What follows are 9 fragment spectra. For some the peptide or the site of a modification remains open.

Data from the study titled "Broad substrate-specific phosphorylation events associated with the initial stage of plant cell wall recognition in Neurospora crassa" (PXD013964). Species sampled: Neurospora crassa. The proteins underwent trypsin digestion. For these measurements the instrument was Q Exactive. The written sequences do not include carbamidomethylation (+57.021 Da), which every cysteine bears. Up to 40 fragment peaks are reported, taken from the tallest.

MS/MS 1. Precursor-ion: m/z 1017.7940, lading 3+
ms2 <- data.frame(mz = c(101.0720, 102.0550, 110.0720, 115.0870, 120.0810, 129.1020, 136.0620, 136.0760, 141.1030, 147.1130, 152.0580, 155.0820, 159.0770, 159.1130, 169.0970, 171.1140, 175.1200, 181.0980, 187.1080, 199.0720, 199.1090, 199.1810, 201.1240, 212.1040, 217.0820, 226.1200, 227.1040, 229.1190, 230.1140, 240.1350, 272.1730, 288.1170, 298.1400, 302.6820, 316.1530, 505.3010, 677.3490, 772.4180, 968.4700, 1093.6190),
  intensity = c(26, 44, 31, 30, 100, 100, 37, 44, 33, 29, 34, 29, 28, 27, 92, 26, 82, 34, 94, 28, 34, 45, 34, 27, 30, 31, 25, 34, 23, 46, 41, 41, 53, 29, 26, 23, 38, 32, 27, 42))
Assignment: VSEASAFSAASLDDVSLNDNS(+79.97)TIGDKTEK (outside chance, 15%); VSEASAFSAASLDDVS(+79.97)LNDNSTIGDKTEK (outside chance, 10%); VSEASAFS(+79.97)AASLDDVSLNDNSTIGDKTEK (outside chance, 10%); VSEASAFSAASLDDVSLNDNST(+79.97)IGDKTEK (outside chance, 10%); something unlisted (uncertain, 55%)
Localization is not certain.
Observed mass: 3050.360 Da
Marked peaks under the best match: 147.1130 -> y1; 505.3010 -> y4; 677.3490 -> y6; 187.1080 -> b2; 316.1530 -> b3; 129.1020 -> y1-H2O; 772.4180 -> y7-H2O; 169.0970 -> b2-H2O; 298.1400 -> b3-H2O; 159.1130 -> a2; 212.1040 -> internal-ASA-H2O; 230.1140 -> internal-ASA; 102.0550 -> imm(E); 120.0810 -> imm(F)

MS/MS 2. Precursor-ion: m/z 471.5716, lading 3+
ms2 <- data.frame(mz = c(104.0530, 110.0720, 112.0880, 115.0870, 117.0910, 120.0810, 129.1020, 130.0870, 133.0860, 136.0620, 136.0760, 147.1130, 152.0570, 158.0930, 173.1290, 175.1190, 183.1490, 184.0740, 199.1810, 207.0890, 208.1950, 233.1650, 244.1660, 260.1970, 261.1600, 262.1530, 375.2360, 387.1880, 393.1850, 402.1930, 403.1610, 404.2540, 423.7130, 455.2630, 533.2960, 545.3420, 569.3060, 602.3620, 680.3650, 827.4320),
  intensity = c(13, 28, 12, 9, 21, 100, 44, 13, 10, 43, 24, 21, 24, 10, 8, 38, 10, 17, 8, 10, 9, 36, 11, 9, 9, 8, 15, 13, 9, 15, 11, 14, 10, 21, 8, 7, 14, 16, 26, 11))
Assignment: KRSNS(+79.97)GTGGLLSR (outside chance, 35%); KRS(+79.97)NSGTGGLLSR (outside chance, 30%); KRSNSGT(+79.97)GGLLSR (outside chance, 20%)
Localization is not certain.
Observed mass: 1411.693 Da
Marked peaks under the best match: 175.1190 -> y1; 262.1530 -> y2; 375.2360 -> y3; 545.3420 -> y5; 602.3620 -> y6; 158.0930 -> y1-NH3; 112.0880 -> imm(R-NH3)

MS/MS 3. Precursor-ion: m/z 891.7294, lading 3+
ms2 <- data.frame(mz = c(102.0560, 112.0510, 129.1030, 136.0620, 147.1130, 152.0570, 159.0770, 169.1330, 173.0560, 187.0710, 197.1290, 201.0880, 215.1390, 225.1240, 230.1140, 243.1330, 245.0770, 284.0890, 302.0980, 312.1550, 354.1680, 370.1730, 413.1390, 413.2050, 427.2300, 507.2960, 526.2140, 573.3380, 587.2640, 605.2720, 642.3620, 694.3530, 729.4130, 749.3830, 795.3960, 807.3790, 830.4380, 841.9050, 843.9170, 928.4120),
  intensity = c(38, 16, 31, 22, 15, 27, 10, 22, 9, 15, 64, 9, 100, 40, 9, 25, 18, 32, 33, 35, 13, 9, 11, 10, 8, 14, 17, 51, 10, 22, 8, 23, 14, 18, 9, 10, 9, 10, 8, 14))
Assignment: ELEGDEAGTGTPVDTSSVTSS(+79.97)PSNKK (uncertain, 55%); something unlisted (uncertain, 45%)
Observed mass: 2672.166 Da
Marked peaks: 147.1130 -> y1; 573.3380 -> y5; 928.4120 -> y8; 807.3790 -> y15++; 243.1330 -> b2; 129.1030 -> y1-H2O; 642.3620 -> y6-H3PO4; 830.4380 -> y8-H3PO4; 225.1240 -> b2-H2O; 354.1680 -> b3-H2O; 526.2140 -> b5-H2O; 102.0560 -> a1; 215.1390 -> a2; 230.1140 -> internal-AGT; 284.0890 -> internal-EGD-H2O; 302.0980 -> internal-EGD; 312.1550 -> internal-PVD; 413.2050 -> internal-TPVD; 427.2300 -> internal-PSNK; 587.2640 -> internal-PVDTSS

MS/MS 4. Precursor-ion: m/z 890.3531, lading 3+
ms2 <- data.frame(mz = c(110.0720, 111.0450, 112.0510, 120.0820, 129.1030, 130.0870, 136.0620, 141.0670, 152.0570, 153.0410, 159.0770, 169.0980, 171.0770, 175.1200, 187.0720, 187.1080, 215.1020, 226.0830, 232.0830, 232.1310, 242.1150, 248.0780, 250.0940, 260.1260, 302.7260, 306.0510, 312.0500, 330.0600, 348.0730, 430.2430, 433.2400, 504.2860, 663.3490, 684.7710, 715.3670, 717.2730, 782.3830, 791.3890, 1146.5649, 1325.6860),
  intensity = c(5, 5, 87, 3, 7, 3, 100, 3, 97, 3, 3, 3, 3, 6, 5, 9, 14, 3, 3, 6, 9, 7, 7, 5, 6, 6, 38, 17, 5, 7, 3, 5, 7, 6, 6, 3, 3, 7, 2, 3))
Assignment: ADDSEEEENAS(+79.97)EHGTEQNIATNAK (outside chance, 25%); ADDS(+79.97)EEEENASEHGTEQNIATNAK (outside chance, 20%); ADDSEEEENASEHGT(+79.97)EQNIATNAK (outside chance, 15%); something unlisted (uncertain, 40%)
Localization is not certain.
Observed mass: 2668.037 Da
Marked peaks under the best match: 433.2400 -> y4; 504.2860 -> y5; 430.2430 -> y8++; 1146.5649 -> y11; 187.0720 -> b2; 129.1030 -> y1-H2O; 130.0870 -> y1-NH3; 159.0770 -> a2; 110.0720 -> imm(H)

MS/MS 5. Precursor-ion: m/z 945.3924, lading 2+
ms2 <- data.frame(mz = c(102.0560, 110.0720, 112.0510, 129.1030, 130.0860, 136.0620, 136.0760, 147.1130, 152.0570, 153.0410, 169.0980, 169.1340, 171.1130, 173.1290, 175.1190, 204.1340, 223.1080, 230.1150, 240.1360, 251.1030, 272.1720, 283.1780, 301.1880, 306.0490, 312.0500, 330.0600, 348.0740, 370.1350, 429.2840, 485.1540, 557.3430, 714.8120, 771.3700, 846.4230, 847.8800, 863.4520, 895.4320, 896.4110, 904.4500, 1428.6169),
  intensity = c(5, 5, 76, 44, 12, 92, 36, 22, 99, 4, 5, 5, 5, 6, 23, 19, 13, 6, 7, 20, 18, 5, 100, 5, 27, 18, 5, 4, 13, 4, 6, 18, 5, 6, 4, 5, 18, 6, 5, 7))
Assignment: YSIGGAS(+79.97)DDEEEQKPGK (probable, 90%)
Error: -1.3 ppm
Share of listed intensity explained: 42%
Observed mass: 1888.770 Da
Marked peaks: 147.1130 -> y1; 204.1340 -> y2; 301.1880 -> y3; 429.2840 -> y4; 557.3430 -> y5; 251.1030 -> b2; 129.1030 -> y1-H2O; 130.0860 -> y1-NH3; 283.1780 -> y3-H2O; 1428.6169 -> y14-H3PO4; 714.8120 -> y14-H3PO4++; 223.1080 -> a2; 896.4110 -> p-H3PO4++; 102.0560 -> imm(E); 136.0760 -> imm(Y)

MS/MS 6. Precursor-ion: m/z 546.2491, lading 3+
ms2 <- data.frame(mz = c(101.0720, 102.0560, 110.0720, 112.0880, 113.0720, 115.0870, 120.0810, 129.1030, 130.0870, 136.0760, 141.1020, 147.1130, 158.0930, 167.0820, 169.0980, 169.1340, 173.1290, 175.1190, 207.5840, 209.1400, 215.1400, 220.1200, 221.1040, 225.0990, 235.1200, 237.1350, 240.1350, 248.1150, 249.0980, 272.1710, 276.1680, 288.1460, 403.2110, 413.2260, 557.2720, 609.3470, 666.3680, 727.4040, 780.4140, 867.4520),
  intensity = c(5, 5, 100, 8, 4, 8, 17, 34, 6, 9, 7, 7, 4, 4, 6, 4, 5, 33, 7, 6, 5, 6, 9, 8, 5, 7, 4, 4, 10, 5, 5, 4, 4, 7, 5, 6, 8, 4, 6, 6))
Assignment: QHSIS(+79.97)HSNGPVHTR (uncertain, 55%); QHS(+79.97)ISHSNGPVHTR (outside chance, 35%); QHSISHS(+79.97)NGPVHTR (outside chance, 5%)
Localization is not certain.
Observed mass: 1635.725 Da
Marked peaks under the best match: 175.1190 -> y1; 276.1680 -> y2; 413.2260 -> y3; 609.3470 -> y5; 666.3680 -> y6; 780.4140 -> y7; 867.4520 -> y8; 158.0930 -> y1-NH3; 248.1150 -> b2-H2O; 249.0980 -> b2-NH3; 101.0720 -> a1; 209.1400 -> internal-VH-CO; 225.0990 -> internal-HS; 237.1350 -> internal-VH; 110.0720 -> imm(H); 112.0880 -> imm(R-NH3)

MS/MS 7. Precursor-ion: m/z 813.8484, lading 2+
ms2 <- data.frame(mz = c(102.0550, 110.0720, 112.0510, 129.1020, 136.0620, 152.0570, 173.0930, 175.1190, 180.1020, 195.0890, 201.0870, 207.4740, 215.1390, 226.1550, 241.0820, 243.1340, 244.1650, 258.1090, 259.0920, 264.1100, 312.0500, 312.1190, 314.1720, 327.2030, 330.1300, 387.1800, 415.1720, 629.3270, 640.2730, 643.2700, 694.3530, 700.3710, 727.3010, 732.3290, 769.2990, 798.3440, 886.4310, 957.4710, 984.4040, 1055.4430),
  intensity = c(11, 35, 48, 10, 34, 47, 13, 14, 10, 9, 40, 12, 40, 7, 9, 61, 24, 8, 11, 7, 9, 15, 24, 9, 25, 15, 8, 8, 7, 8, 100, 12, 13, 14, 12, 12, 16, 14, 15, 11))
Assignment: LEAEEAGEASGSAT(+79.97)PK (probable, 90%); LEAEEAGEASGS(+79.97)ATPK (outside chance, 5%)
Localization is not certain.
Error: +0.0 ppm
Share of listed intensity explained: 43%
Observed mass: 1625.682 Da
Marked peaks under the best match: 244.1650 -> y2; 640.2730 -> y6; 727.3010 -> y7; 798.3440 -> y8; 984.4040 -> y10; 1055.4430 -> y11; 243.1340 -> b2; 314.1720 -> b3; 129.1020 -> y1-H2O; 226.1550 -> y2-H2O; 327.2030 -> y3-H3PO4; 629.3270 -> y7-H3PO4; 700.3710 -> y8-H3PO4; 886.4310 -> y10-H3PO4; 957.4710 -> y11-H3PO4; 215.1390 -> a2; 258.1090 -> internal-EAG; 312.1190 -> internal-EAE-H2O; 330.1300 -> internal-EAE; 102.0550 -> imm(E)

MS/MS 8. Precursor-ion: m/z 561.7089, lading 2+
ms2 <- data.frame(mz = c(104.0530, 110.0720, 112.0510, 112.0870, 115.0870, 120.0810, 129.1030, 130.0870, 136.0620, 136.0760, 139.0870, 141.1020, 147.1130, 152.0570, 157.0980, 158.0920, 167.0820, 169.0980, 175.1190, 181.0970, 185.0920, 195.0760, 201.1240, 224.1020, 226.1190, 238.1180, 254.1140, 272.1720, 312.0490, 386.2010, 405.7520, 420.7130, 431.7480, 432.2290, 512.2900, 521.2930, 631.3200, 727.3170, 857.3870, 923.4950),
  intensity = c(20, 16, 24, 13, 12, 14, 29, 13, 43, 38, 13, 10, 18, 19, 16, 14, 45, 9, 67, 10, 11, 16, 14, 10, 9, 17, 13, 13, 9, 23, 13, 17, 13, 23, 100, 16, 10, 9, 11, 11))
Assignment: MS(+79.97)PNFGM(+15.99)SR (probable, 85%); something unlisted (outside chance, 15%)
Error: -0.2 ppm
Share of listed intensity explained: 17%
Observed mass: 1121.403 Da
Marked peaks: 175.1190 -> y1; 727.3170 -> y6; 158.0920 -> y1-NH3; 104.0530 -> imm(M); 112.0870 -> imm(R-NH3); 120.0810 -> imm(F)

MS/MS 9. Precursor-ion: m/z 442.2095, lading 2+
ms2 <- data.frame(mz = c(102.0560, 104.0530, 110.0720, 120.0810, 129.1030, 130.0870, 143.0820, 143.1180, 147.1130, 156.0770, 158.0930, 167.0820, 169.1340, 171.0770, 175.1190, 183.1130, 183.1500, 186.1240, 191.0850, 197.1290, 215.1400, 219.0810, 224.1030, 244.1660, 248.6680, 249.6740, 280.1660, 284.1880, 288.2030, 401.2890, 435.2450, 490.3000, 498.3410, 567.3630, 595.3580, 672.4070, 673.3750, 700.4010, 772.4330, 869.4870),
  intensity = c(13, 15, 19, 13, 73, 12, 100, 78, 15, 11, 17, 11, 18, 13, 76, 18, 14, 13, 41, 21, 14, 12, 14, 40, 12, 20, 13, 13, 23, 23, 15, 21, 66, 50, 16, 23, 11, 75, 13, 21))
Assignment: SMS(+79.97)PLLR (secure, 99%)
Error: +1.1 ppm
Share of listed intensity explained: 33%
Observed mass: 882.404 Da
Marked peaks: 175.1190 -> y1; 288.2030 -> y2; 401.2890 -> y3; 498.3410 -> y4; 249.6740 -> y4++; 219.0810 -> b2; 158.0930 -> y1-NH3; 567.3630 -> y5-H3PO4; 284.1880 -> y5-H3PO4++; 191.0850 -> a2; 104.0530 -> imm(M)